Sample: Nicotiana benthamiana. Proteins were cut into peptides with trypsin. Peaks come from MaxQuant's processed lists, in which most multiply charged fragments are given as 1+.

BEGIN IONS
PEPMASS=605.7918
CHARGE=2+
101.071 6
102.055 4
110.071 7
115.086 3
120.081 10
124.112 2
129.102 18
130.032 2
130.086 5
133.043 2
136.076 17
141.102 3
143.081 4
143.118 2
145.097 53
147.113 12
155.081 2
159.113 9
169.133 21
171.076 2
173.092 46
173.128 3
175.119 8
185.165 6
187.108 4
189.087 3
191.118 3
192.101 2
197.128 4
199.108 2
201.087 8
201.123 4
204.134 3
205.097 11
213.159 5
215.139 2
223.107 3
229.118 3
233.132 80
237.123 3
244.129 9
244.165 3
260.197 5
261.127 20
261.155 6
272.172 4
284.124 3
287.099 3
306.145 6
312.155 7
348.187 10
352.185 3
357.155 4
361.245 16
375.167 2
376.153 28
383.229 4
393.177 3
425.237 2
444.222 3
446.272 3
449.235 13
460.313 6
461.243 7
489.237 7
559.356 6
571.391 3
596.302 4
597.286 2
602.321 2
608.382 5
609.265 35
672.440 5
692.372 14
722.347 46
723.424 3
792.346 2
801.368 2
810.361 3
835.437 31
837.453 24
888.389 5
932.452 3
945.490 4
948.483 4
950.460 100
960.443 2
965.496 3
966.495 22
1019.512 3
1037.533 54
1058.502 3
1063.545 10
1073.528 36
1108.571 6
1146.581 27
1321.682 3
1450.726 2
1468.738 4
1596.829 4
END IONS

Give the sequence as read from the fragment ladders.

Charge 2+ and m/z 605.7918 put the neutral mass of the precursor at 1209.569 Da.

y series, C-terminal end first, starting from the mass of water plus a proton (19.018):
y1 147.113: +128.095 = K
y2 204.134: +57.021 = G
y3 261.155: +57.021 = G
y4 348.187: +87.032 = S
y5 449.235: +101.048 = T
y6 609.265: +160.030 = C(+57.02)
y7 722.347: +113.082 = L/I
y8 835.437: +113.090 = L/I
y9 950.460: +115.023 = D
y10 1063.545: +113.085 = L/I
Remainder from the last y ion to MH+: 147.03 = M(+15.99)

b ladder (N-terminus first), start = proton (1.007):
b2 261.127: +260.120 = a mass that would fit L/I + M(+15.99), or P + Y
b3 376.153: +115.026 = D
b4 489.237: +113.084 = L/I
b5 602.321: +113.084 = L/I

Matched peptide: M(ox)IDILC(cam)TSGGK. Calculated mass: 1209.573 Da. Caveat: nothing in these steps tells L from I.

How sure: 99%
Identified fragments: 147.113 y1+; 204.134 y2+; 261.155 y3+; 348.187 y4+; 449.235 y5+; 609.265 y6+; 722.347 y7+; 835.437 y8+; 950.460 y9+; 1063.545 y10+; 261.127 b2+; 376.153 b3+; 489.237 b4+; 602.321 b5+; 129.102 y1-H2O+; 130.086 y1-NH3+; 187.108 y2-NH3+; 244.129 y3-NH3+; 932.452 y9-H2O+; 197.128 b2-CH4SO+; 312.155 b3-CH4SO+; 425.237 b4-CH4SO+; 233.132 a2+; 461.243 a4+; 597.286 p-NH3++; 171.076 internal TS-H2O; 189.087 internal TS; 201.123 internal ID-CO; 229.118 internal ID; 375.167 internal LC(cam)T; 133.043 Imm-C(cam)